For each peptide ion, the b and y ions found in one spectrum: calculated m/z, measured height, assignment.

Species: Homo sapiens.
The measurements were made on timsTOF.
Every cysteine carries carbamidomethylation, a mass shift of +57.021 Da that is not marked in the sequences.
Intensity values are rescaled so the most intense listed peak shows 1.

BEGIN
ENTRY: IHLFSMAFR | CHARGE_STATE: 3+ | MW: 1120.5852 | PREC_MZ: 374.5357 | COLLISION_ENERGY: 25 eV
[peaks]
1) Ion at 393.224, int. 1.00 "y3+"
2) Ion at 598.335, int. 0.69 "b5+"
3) Ion at 251.150, int. 0.59 "b2+"
4) Ion at 364.234, int. 0.52 "b3+"
5) Ion at 511.303, int. 0.40 "b4+"
6) Ion at 322.187, int. 0.32 "y2+"
END

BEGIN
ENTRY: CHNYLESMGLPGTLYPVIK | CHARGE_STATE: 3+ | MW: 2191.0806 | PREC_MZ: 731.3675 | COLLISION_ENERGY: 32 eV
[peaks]
1) Ion at 546.716, int. 1.00 "b9++"
2) Ion at 1092.424, int. 0.65 "b9+"
3) Ion at 494.297, int. 0.63 "y9++"
4) Ion at 732.465, int. 0.47 "y6+"
5) Ion at 575.203, int. 0.42 "b4+"
6) Ion at 904.362, int. 0.38 "b7+"
7) Ion at 456.318, int. 0.33 "y4+"
8) Ion at 987.587, int. 0.23 "y9+"
9) Ion at 817.330, int. 0.15 "b6+"
END

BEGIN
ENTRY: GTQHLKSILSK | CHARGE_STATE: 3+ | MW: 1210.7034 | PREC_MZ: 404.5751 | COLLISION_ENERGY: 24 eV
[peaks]
1) Ion at 433.248, int. 1.00 "b8++"
2) Ion at 376.706, int. 0.65 "b7++"
3) Ion at 234.145, int. 0.54 "y2+"
4) Ion at 347.229, int. 0.40 "y3+"
5) Ion at 424.194, int. 0.37 "b4+"
6) Ion at 752.405, int. 0.31 "b7+"
7) Ion at 460.313, int. 0.27 "y4+"
8) Ion at 865.489, int. 0.26 "b8+"
9) Ion at 978.573, int. 0.15 "b9+"
END

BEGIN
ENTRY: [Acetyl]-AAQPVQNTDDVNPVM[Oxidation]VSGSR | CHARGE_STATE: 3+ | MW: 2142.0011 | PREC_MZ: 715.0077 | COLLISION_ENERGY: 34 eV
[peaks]
1) Ion at 848.429, int. 1.00 "y8+"
2) Ion at 652.308, int. 0.99 "y6+"
3) Ion at 751.377, int. 0.91 "y7+"
4) Ion at 696.825, int. 0.76 "y13++"
5) Ion at 867.410, int. 0.53 "y16++"
6) Ion at 751.373, int. 0.41 "b7+"
7) Ion at 1082.475, int. 0.34 "b10+"
END

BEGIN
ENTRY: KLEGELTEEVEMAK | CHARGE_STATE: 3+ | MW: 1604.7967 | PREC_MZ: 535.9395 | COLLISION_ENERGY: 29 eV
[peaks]
1) Ion at 386.216, int. 1.00 "b7++"
2) Ion at 706.344, int. 0.71 "y6+"
3) Ion at 577.301, int. 0.68 "y5+"
4) Ion at 900.467, int. 0.60 "b8+"
5) Ion at 835.387, int. 0.53 "y7+"
6) Ion at 349.190, int. 0.45 "y3+"
7) Ion at 478.233, int. 0.44 "y4+"
8) Ion at 670.377, int. 0.44 "b6+"
9) Ion at 730.353, int. 0.39 "b13++"
10) Ion at 936.434, int. 0.36 "y8+"
11) Ion at 242.186, int. 0.35 "b2+"
12) Ion at 771.425, int. 0.34 "b7+"
13) Ion at 428.250, int. 0.28 "b4+"
14) Ion at 371.229, int. 0.27 "b3+"
15) Ion at 557.293, int. 0.16 "b5+"
16) Ion at 1029.510, int. 0.13 "b9+"
17) Ion at 468.721, int. 0.12 "y8++"
END